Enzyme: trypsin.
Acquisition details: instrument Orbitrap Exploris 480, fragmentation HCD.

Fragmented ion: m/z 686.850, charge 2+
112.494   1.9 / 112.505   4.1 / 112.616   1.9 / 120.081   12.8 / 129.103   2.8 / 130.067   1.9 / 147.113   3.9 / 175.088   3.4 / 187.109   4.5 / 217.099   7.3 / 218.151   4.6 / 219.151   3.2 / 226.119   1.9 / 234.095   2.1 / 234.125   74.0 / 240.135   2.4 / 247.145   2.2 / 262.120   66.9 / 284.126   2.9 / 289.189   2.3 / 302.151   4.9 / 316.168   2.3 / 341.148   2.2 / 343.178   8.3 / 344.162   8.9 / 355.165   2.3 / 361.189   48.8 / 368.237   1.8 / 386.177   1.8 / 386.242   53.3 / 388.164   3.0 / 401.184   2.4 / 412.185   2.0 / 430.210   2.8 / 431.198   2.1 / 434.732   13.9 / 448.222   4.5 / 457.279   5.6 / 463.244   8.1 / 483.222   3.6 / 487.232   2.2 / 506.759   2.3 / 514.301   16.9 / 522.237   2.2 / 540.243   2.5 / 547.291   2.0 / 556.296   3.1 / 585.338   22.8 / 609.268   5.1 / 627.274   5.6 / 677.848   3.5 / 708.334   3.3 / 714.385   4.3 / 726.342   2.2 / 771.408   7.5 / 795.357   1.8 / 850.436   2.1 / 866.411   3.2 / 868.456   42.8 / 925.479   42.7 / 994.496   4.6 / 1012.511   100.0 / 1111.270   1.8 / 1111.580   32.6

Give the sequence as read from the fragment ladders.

Precursor (2+) at m/z 686.850: neutral mass 1371.685 Da.

Reading from the C-terminal end, the y series starts at water plus a proton (19.018):
y1 147.113: +128.095 = K
y2 218.151: +71.038 = A
y3 289.189: +71.038 = A
y4 386.242: +97.053 = P
y5 457.279: +71.037 = A
y6 514.301: +57.022 = G
y7 585.338: +71.037 = A
y8 714.385: +129.047 = E
y9 771.408: +57.023 = G
y10 868.456: +97.048 = P
y11 925.479: +57.023 = G
y12 1012.511: +87.032 = S
y13 1111.580: +99.069 = V
What remains between the final y ion and the whole peptide (MH+)? 261.11 = a gap, perhaps F + N

Here is the b series, read from the N-terminus and starting from a proton (1.007):
b2 262.120: +261.113 = a gap, perhaps F + N
b3 361.189: +99.069 = V
b4 448.222: +87.033 = S

Together the steps give [gap 261.113]VSGPGEAGAPAAK, with each open stretch written as its mass.

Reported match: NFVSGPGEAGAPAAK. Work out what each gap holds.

The gap of 261.113 is NF, calculated 261.111.
Total: 1371.678 Da calculated, 1371.685 Da from the precursor.

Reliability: 99%
Fragment assignments: 120.081: immonium F | 129.103: y1-H2O | 147.113: y1 | 187.109: int. VS | 218.151: y2 | 219.151: int. FV-CO | 226.119: int. GAP | 234.125: a2 | 240.135: int. APA | 247.145: int. FV | 262.120: b2 | 284.126: int. PGE | 289.189: y3 | 341.148: int. GPGE | 343.178: b3-H2O | 344.162: b3-NH3 | 355.165: int. PGEA | 361.189: b3 | 386.242: y4 | 412.185: int. PGEAG | 430.210: b4-H2O | 431.198: b4-NH3 | 434.732: y10^2 | 448.222: b4 | 457.279: y5 | 463.244: y11^2 | 483.222: int. PGEAGA | 487.232: b5-H2O | 506.759: y12^2 | 514.301: y6 | 547.291: y13-H2O^2 | 556.296: y13^2 | 585.338: y7 | 677.848: precursor-H2O^2 | 714.385: y8 | 771.408: y9 | 868.456: y10 | 925.479: y11 | 994.496: y12-H2O | 1012.511: y12 | 1111.580: y13